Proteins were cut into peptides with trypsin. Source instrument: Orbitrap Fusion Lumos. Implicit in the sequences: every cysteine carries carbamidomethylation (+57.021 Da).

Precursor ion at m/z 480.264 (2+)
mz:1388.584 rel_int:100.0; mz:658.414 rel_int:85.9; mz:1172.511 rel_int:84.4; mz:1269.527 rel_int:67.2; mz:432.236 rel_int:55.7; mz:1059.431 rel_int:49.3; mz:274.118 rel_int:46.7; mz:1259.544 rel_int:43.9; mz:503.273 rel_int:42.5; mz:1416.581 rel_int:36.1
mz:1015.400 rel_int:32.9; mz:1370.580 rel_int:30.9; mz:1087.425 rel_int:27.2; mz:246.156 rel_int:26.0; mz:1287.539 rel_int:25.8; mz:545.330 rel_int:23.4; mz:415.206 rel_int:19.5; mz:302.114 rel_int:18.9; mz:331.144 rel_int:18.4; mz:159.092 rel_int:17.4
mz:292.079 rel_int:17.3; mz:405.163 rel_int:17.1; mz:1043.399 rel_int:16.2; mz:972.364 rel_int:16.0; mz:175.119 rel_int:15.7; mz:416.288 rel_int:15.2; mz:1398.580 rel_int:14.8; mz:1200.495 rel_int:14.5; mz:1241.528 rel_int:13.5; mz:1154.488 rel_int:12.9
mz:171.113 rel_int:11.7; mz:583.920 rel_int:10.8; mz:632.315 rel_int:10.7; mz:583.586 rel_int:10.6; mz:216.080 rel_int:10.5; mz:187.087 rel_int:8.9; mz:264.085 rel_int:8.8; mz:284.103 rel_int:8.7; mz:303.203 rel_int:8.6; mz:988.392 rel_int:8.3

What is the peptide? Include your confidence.
DWLELGVK
Match probability: 0.98

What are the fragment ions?
159.09 [immonium W]; 274.12 [a2]; 284.10 [b2-H2O]; 302.11 [b2]; 303.20 [y3]; 416.29 [y4]; 545.33 [y5]; 658.41 [y6]

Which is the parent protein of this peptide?
Hcy-binding domain-containing protein (g.17143, A0A1B6GB51, Cuerna arida), residues 278 to 285.

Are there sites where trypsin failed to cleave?
Missed sites: 0.